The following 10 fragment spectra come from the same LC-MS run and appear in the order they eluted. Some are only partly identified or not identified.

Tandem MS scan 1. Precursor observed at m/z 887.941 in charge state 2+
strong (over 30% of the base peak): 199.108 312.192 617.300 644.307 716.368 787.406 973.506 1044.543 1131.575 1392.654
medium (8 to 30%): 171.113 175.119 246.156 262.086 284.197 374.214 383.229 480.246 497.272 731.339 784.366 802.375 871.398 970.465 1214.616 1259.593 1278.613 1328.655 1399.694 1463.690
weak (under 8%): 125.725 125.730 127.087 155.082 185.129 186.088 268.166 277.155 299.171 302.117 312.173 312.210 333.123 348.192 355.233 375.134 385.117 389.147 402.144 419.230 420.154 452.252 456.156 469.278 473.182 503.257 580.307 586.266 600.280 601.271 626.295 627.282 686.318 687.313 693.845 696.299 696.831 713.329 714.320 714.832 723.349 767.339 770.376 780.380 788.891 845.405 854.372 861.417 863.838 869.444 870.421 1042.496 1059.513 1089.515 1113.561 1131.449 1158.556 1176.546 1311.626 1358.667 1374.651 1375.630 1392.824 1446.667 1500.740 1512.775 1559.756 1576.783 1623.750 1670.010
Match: [Delta:H(2)C(2)]-TALANM[Oxidation]SASVAVNEQAR
Match confidence: 55%
Assignments: 171.113 a2, 175.119 y1, 185.129 AL internal, 186.088 AN internal, 199.108 b2, 246.156 y2, 262.086 NM[Oxidation] internal, 284.197 a3, 299.171 LAN internal, 312.192 b3, 333.123 ANM[Oxidation] internal, 355.233 a4, 374.214 y3, 383.229 b4, 420.154 ANM[Oxidation]S internal, 469.278 a5, 480.246 b5-NH3, 497.272 b5, 503.257 y4, 580.307 b6-CH4SO, 617.300 y5, 626.295 b6-H2O, 627.282 b6-NH3, 644.307 b6, 696.831 y13 2+, 713.329 b7-H2O, 716.368 y6, 723.349 y14-H2O 2+, 731.339 b7, 770.376 y7-NH3, 780.380 y15-NH3 2+, 784.366 b8-H2O, 787.406 y7, 788.891 y15 2+, 802.375 b8, 869.444 y8-NH3, 871.398 b9-H2O, 970.465 b10-H2O, 973.506 y9, 1042.496 b11-NH3, 1044.543 y10, 1059.513 b11, 1113.561 y11-H2O, 1131.575 y11, 1214.616 y12-CH4SO, 1278.613 y12, 1328.655 y13-CH4SO, 1374.651 y13-H2O, 1375.630 y13-NH3, 1392.654 y13, 1399.694 y14-CH4SO, 1446.667 y14-NH3, 1463.690 y14, 1512.775 y15-CH4SO, 1559.756 y15-NH3, 1576.783 y15

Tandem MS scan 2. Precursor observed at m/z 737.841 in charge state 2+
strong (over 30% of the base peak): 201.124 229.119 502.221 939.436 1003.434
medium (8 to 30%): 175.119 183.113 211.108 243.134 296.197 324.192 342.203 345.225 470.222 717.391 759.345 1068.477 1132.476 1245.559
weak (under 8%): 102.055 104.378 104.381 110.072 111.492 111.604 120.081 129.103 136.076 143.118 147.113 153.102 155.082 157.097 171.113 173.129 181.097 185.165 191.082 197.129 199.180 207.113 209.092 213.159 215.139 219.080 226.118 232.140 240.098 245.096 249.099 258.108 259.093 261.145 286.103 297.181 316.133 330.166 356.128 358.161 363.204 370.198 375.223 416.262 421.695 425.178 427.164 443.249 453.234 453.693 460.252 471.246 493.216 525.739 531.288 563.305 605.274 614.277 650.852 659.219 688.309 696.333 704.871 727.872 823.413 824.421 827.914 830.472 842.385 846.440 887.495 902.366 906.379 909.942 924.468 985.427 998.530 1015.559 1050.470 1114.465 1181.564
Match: EVIEPM[Oxidation]AC[Nethylmaleimide]DGLR as its M+1 isotope
Match confidence: 99%
Bond coverage: 9 of 11; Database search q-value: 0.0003; Protein match: Calcium-transporting ATPase (PMCA, Q59DP9); Protein positions: 619-630
Assignments: 102.055 a1, 143.118 GL-CO internal, 171.113 GL internal, 175.119 y1, 185.165 VI-CO internal, 201.124 a2, 211.108 b2-H2O, 213.159 VI internal, 215.139 IE-CO internal, 219.080 M[Oxidation]A internal, 229.119 b2, 243.134 IE internal, 245.096 PM[Oxidation] internal, 316.133 PM[Oxidation]A internal, 324.192 b3-H2O, 342.203 b3, 345.225 y3, 421.695 y7-CH4SO 2+, 443.249 a4, 453.234 b4-H2O, 453.693 y7 2+, 460.252 y4, 470.222 y8-CH4SO 2+, 471.246 b4, 493.216 y8-H2O 2+, 502.221 y8 2+, 614.277 y10-H2O 2+, 659.219 PM[Oxidation]AC[Nethylmaleimide]D internal, 688.309 y5, 759.345 y6, 842.385 y7-CH4SO, 906.379 y7, 939.436 y8-CH4SO, 985.427 y8-H2O, 1003.434 y8, 1068.477 y9-CH4SO, 1114.465 y9-H2O, 1132.476 y9, 1181.564 y10-CH4SO, 1245.559 y10

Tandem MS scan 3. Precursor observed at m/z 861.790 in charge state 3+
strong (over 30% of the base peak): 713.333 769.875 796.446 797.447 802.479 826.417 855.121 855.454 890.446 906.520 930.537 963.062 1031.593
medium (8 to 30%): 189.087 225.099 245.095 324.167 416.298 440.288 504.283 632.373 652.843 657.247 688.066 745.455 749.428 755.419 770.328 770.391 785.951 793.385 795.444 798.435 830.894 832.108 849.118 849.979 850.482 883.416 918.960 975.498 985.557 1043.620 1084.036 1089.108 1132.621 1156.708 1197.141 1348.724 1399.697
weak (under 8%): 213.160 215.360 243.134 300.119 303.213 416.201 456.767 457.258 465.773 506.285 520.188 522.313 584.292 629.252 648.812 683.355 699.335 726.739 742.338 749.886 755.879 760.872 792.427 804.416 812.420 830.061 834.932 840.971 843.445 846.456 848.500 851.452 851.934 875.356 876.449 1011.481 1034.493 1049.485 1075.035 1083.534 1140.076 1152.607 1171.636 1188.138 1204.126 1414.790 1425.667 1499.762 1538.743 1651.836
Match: STESDHLIQREELLQGISEIKR as its M+2 isotope
Match confidence: 99%
Bond coverage: 20 of 21; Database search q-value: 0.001
Assignments: 189.087 b2, 243.134 EL internal, 300.119 b3-H2O, 303.213 y2, 416.298 y3, 456.767 y8-H2O 2+, 457.258 y8-NH3 2+, 465.773 y8 2+, 520.188 b5, 522.313 y9 2+, 584.292 b10 2+, 629.252 a6, 632.373 y5, 648.812 b11 2+, 657.247 b6, 713.333 b12 2+, 742.338 a7, 745.455 y6, 755.419 y19 3+, 760.872 b13-H2O 2+, 769.875 b13 2+, 770.328 b7, 785.951 y13 2+, 798.435 y20 3+, 802.479 y7, 826.417 b14 2+, 832.108 y21 3+, 840.971 y14-H2O 2+, 849.979 y14 2+, 850.482 y14 2+ isotope, 855.121 parent-H2O 3+, 855.454 parent-NH3 3+, 883.416 b8, 890.446 b15 2+, 906.520 y15 2+, 918.960 b16 2+, 930.537 y8, 963.062 y16 2+, 975.498 b17 2+, 1011.481 b9, 1031.593 y17 2+, 1043.620 y9, 1083.534 b19 2+, 1084.036 b19 2+ isotope, 1089.108 y18 2+, 1132.621 y19 2+, 1140.076 b20 2+, 1156.708 y10, 1188.138 y20-H2O 2+, 1197.141 y20 2+, 1204.126 b21 2+, 1414.790 y12, 1425.667 b12, 1538.743 b13, 1651.836 b14

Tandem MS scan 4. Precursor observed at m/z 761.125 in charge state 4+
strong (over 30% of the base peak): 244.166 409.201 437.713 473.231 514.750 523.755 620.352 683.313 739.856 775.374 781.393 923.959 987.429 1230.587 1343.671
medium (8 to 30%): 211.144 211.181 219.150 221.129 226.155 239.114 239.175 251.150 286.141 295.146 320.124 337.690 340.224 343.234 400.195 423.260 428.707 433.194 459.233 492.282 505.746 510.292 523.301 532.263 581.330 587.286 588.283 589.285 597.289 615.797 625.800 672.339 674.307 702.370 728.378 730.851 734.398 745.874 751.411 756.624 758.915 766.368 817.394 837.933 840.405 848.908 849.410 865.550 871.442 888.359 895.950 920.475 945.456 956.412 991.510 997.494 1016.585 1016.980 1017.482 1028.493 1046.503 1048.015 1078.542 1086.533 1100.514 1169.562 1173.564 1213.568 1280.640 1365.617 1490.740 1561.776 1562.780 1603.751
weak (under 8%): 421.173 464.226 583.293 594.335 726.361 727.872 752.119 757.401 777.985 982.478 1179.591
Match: HTGHVGIDGATFGDIAFLGSSQNYNHVPK as its M+2 isotope
Match confidence: 99%
Bond coverage: 24 of 28; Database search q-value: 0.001; Protein match: Activated Cdc42 kinase-like (Ack-like, Q9I7F7); Protein positions: 497-525
Assignments: 226.155 y2-H2O, 239.114 b2, 244.166 y2, 286.141 b6-H2O 2+, 295.146 b6 2+, 320.124 FGD internal, 343.234 y3, 400.195 b8-H2O 2+, 409.201 b8 2+, 421.173 TFGD internal, 428.707 b9-H2O 2+, 433.194 b4, 437.713 b9 2+, 464.226 b10-H2O 2+, 473.231 b10 2+, 514.750 b11-H2O 2+, 523.755 b11 2+, 532.263 b5, 587.286 y10 2+, 588.283 b12-H2O 2+, 589.285 b6, 594.335 y5, 597.289 b12 2+, 615.797 y11 2+, 625.800 b13 2+, 672.339 y12 2+, 674.307 b14-H2O 2+, 683.313 b14 2+, 702.370 b7, 726.361 y28 4+, 730.851 b15-H2O 2+, 739.856 b15 2+, 745.874 y13 2+, 757.401 y6, 766.368 b16-H2O 2+, 775.374 b16 2+, 781.393 y14 2+, 817.394 b8, 837.933 y15 2+, 848.908 b17 2+, 849.410 b17 2+ isotope, 871.442 y7, 923.959 y17 2+, 945.456 b10, 982.478 y8-NH3, 997.494 y18 2+, 1028.493 b11-H2O, 1046.503 b11, 1048.015 y19 2+, 1086.533 y9, 1169.562 y22 2+, 1173.564 y10, 1213.568 y11-NH3, 1230.587 y11, 1343.671 y12, 1365.617 b14, 1490.740 y13, 1561.776 y14, 1562.780 y14 isotope

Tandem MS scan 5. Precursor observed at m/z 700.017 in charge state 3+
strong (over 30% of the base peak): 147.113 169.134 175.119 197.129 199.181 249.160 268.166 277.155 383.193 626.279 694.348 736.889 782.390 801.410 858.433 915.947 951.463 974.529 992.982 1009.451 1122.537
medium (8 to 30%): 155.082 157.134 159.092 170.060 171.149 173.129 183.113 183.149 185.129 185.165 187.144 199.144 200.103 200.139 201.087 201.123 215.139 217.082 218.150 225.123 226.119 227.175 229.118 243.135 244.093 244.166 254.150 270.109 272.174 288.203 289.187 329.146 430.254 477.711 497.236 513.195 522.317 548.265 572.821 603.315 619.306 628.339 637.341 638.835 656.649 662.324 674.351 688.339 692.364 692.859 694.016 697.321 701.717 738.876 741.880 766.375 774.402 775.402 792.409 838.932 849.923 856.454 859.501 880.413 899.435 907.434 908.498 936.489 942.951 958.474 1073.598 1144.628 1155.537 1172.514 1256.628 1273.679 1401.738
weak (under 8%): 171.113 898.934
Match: [Delta:H(2)C(2)]-LGADNEAQEAVDTLRAEAAK
Match confidence: 85%
Bond coverage: 14 of 19; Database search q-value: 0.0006; Protein match: Proteasome-associated protein ECM29 homolog (CG8858, Q9V677); Protein positions: 1341-1360
Assignments: 147.113 y1, 169.134 a2, 171.113 AV internal, 187.144 TL-CO internal, 197.129 b2, 200.103 AQ internal, 200.139 y2-H2O, 201.087 EA internal, 201.123 y2-NH3, 215.139 TL internal, 217.082 DT internal, 218.150 y2, 244.093 NE internal, 268.166 b3, 289.187 y3, 329.146 EAQ internal, 383.193 b4, 430.254 y8 2+, 497.236 b5, 572.821 y11 2+, 626.279 b6, 628.339 y6-NH3, 637.341 y12 2+, 692.364 y13-H2O 2+, 692.859 y13-NH3 2+, 694.016 parent-H2O 3+, 694.348 parent-NH3 3+, 697.321 b7, 736.889 y14 2+, 792.409 y15-H2O 2+, 801.410 y15 2+, 849.923 y16-NH3 2+, 858.433 y16 2+, 859.501 y8, 907.434 y17-NH3 2+, 915.947 y17 2+, 942.951 y18-NH3 2+, 951.463 y18 2+, 974.529 y9, 1073.598 y10, 1144.628 y11, 1273.679 y12, 1401.738 y13

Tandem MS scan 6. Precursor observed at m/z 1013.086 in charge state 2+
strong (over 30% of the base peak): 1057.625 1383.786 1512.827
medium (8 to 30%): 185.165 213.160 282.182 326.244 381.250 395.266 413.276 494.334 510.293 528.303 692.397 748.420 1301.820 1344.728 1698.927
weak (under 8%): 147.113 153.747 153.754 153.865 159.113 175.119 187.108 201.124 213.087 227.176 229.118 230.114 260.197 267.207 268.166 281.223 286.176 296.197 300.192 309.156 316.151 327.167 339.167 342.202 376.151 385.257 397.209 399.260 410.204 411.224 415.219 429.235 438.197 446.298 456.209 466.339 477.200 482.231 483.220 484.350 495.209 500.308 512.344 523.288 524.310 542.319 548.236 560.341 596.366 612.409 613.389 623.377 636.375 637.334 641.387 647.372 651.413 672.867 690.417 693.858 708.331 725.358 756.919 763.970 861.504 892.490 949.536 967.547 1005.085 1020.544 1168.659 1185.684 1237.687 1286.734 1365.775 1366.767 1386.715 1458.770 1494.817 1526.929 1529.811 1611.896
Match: VLISVEPTQPVITSNSVLK as its M+1 isotope
Match confidence: 99%
Bond coverage: 15 of 18; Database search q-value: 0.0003
Assignments: 147.113 y1, 159.113 SV-CO internal, 185.165 a2, 187.108 SV internal, 201.124 IS internal, 213.160 b2, 227.176 LI internal, 229.118 VE internal, 230.114 TQ internal, 260.197 y2, 282.182 ISV-H2O internal, 300.192 ISV internal, 309.156 PTQ-H2O internal, 316.151 SVE internal, 326.244 b3, 327.167 PTQ internal, 395.266 b4-H2O, 413.276 b4, 429.235 ISVE internal, 446.298 y4, 456.209 EPTQ internal, 484.350 a5, 494.334 b5-H2O, 512.344 b5, 523.288 PTQPV internal, 560.341 y5, 613.389 a6, 623.377 b6-H2O, 636.375 PTQPVI internal, 641.387 b6, 647.372 y6, 692.397 y13 2+, 748.420 y7, 756.919 y14 2+, 861.504 y8, 949.536 b9-H2O, 967.547 b9, 1057.625 y10, 1168.659 y11-NH3, 1185.684 y11, 1286.734 y12, 1365.775 y13-H2O, 1366.767 y13-NH3, 1383.786 y13, 1494.817 y14-H2O, 1512.827 y14, 1611.896 y15, 1698.927 y16

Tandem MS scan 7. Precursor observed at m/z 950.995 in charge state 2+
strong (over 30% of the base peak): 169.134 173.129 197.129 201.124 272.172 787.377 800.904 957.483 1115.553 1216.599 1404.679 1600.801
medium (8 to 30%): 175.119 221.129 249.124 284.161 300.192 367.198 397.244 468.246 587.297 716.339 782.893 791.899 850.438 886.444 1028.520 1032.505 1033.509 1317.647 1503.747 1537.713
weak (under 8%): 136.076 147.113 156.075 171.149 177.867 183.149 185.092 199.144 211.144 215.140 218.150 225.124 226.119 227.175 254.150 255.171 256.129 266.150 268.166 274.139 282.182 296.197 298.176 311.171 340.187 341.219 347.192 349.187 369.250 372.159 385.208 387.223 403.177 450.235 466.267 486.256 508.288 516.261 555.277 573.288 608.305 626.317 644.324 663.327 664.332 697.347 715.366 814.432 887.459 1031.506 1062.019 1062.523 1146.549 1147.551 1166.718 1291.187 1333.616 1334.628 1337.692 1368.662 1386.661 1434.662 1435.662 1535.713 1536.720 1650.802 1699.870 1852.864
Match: SIVPVSTTSAAVAEAIC[Nethylmaleimide]R as its M+1 isotope
Match confidence: 99%
Bond coverage: 16 of 17; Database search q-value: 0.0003; Protein match: non-specific serine/threonine protein kinase (sti, M9PI41); Protein positions: 46-63
Assignments: 169.134 VP-CO internal, 173.129 a2, 175.119 y1, 197.129 VP internal, 201.124 b2, 266.150 PVS-H2O internal, 282.182 b3-H2O, 284.161 PVS internal, 296.197 VPV internal, 300.192 b3, 369.250 a4, 385.208 PVST internal, 397.244 b4, 403.177 y2, 486.256 PVSTT internal, 516.261 y3, 573.288 PVSTTS internal, 587.297 y4, 716.339 y5, 787.377 y6, 791.899 y15-H2O 2+, 800.904 y15 2+, 850.438 y16 2+, 886.444 y7, 957.483 y8, 1028.520 y9, 1115.553 y10, 1216.599 y11, 1317.647 y12, 1386.661 y13-H2O, 1404.679 y13, 1503.747 y14, 1600.801 y15, 1699.870 y16

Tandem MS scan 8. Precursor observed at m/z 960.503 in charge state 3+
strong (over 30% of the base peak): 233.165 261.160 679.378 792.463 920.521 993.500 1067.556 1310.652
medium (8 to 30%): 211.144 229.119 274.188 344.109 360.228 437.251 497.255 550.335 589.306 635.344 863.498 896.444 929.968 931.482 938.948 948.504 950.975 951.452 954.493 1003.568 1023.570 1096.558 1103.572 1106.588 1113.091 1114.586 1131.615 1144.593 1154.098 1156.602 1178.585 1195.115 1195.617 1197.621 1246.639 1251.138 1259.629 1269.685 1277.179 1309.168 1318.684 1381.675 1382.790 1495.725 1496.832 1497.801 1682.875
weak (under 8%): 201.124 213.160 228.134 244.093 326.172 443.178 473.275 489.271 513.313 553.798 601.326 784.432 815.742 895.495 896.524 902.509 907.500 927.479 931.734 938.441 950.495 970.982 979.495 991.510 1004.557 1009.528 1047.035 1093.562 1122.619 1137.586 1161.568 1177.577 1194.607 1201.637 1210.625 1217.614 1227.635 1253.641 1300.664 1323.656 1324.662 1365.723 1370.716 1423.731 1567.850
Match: FLVETPRPSELLNADQM[Oxidation]GAIELYVR as its M+2 isotope
Match confidence: 99%
Bond coverage: 19 of 24; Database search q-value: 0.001; Protein match: tRNA (32-2'-O)-methyltransferase regulator THADA (THADA, Q9VWB9); Protein positions: 577-601
Assignments: 201.124 VE-CO internal, 213.160 LV internal, 228.134 LN internal, 229.119 VE internal, 233.165 a2, 244.093 DQ internal, 261.160 b2, 274.188 y2, 360.228 b3, 437.251 y3, 489.271 b4, 550.335 y4, 589.306 y10-H2O 2+, 635.344 b11 2+, 679.378 y5, 784.432 b14 2+, 792.463 y6, 863.498 y7, 902.509 y8-H2O, 920.521 y8, 970.982 b17-NH3 2+, 979.495 b17 2+, 1067.556 y9, 1131.615 y10-CH4SO, 1144.593 y20 2+, 1156.602 b10, 1178.585 y10-NH3, 1195.115 y21 2+, 1195.617 y10, 1227.635 y22-CH4SO 2+, 1246.639 y11-CH4SO, 1259.629 y22 2+, 1269.685 b11, 1277.179 y23-CH4SO 2+, 1300.664 y23-NH3 2+, 1309.168 y23 2+, 1310.652 y11, 1365.723 y24 2+, 1381.675 y12, 1495.725 y13, 1567.850 b14, 1682.875 b15

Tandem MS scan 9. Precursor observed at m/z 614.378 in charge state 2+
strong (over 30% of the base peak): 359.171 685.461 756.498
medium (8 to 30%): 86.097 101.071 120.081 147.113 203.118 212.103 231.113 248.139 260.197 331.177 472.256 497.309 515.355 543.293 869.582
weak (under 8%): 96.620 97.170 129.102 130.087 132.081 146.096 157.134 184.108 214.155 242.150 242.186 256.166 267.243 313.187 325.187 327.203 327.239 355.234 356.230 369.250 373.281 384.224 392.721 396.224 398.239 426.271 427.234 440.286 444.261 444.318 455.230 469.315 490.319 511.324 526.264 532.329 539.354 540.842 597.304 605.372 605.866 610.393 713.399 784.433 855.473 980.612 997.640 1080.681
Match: no reliable match

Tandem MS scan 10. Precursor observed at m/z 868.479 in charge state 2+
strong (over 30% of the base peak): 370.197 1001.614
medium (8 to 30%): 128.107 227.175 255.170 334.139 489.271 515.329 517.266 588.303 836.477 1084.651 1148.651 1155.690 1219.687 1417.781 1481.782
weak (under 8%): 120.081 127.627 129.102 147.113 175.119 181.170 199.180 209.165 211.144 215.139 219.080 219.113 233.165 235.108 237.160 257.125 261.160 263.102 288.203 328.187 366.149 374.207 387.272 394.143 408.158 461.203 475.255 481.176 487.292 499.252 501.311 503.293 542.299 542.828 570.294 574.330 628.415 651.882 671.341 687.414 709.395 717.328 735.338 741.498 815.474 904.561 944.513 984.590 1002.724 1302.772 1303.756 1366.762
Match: [Acetyl]-IVDFAM[Oxidation]PYLIQVLR
Match confidence: 80%
Assignments: 120.081 imm F, 128.107 a1, 175.119 y1, 219.080 AM[Oxidation] internal, 219.113 FA internal, 227.175 a2, 235.108 DF-CO internal, 237.160 b2-H2O, 255.170 b2, 263.102 DF internal, 288.203 y2, 334.139 DFA internal, 366.149 FAM[Oxidation] internal, 370.197 b3, 374.207 PYL internal, 387.272 y3, 408.158 M[Oxidation]PY internal, 481.176 DFAM[Oxidation] internal, 487.292 PYLI internal, 489.271 a4, 499.252 b4-H2O, 501.311 y8 2+, 515.329 y4, 517.266 b4, 570.294 b5-H2O, 588.303 b5, 628.415 y5, 671.341 b6-CH4SO, 717.328 b6-H2O, 735.338 b6, 741.498 y6, 836.477 parent-CH4SO 2+, 904.561 y7, 984.590 y8-NH3, 1001.614 y8, 1084.651 y9-CH4SO, 1148.651 y9, 1155.690 y10-CH4SO, 1219.687 y10, 1366.762 y11, 1417.781 y12-CH4SO, 1481.782 y12

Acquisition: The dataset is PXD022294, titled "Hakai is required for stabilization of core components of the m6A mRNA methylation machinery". Origin (species): Drosophila melanogaster. Sample details: strain: S2R+; material: cells; genotype: control knockdown (lacZ dsRNA). Protease used: trypsin. Mass spectrometer: Q Exactive Plus. Fragmentation method: HCD.